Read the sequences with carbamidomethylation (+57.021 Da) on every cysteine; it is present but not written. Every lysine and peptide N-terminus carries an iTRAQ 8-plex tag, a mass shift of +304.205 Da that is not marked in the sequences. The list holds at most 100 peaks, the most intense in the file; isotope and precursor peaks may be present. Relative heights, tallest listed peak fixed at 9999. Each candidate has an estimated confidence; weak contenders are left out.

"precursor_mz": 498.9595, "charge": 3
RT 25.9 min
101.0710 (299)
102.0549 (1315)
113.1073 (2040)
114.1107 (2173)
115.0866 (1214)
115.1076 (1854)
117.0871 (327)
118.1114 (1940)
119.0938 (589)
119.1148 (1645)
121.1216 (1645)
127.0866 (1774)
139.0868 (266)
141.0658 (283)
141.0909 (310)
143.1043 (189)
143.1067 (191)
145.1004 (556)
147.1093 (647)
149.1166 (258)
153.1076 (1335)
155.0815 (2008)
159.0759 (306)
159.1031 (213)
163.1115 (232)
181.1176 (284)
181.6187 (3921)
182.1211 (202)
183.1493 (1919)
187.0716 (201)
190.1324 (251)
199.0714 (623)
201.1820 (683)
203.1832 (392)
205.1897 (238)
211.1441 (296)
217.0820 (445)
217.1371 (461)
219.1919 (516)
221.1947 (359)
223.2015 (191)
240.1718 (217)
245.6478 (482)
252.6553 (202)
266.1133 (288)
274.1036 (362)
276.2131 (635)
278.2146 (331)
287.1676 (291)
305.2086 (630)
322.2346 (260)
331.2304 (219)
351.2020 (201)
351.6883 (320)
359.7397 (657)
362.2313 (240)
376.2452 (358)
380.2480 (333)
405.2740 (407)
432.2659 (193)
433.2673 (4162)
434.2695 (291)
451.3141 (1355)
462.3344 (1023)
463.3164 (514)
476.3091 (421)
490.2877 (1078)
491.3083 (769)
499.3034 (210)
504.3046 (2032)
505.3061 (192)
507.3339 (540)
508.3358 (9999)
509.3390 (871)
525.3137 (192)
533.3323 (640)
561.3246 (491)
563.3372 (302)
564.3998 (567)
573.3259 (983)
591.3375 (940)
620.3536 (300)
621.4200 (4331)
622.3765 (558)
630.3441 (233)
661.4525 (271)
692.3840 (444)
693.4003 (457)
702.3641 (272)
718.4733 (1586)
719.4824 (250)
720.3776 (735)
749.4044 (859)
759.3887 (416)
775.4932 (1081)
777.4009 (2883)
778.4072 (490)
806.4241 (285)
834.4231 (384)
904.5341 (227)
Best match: VEPM[+15.9949]GPLK
Conf.: 0.90
Mods: oxidation on M4 | Elemental formula: C53[13C]14H115N15[15N]2O18S | Error: -11.4 ppm | Backbone bonds with an ion: 6 of 7 | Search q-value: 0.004 | Neutral mass: 1493.857 Da | Order not shown by the fragments: V1-E2
Assigned peaks:
y1: 451.3141
y2: 564.3998
y3: 661.4525
y3++: 331.2304
y4: 718.4733
y4++: 359.7397
y5++: 433.2673
b2: 533.3323
b4: 777.4009
b5: 834.4231
b4-H2O: 759.3887
immonium E: 102.0549
intact tag: 305.2086
reporter: 113.1073
reporter: 114.1107
reporter: 115.1076
reporter: 118.1114
reporter: 119.1148
reporter: 121.1216
y4 isotope: 719.4824
b4 isotope: 778.4072

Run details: The material is from Capra hircus. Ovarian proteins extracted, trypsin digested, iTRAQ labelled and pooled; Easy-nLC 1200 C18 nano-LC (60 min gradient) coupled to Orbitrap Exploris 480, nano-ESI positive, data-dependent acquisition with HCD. The sample: strain: Anhui white goat; material: ovary; itraq mix: prepubertal and pubertal ovaries. The proteins underwent trypsin digestion.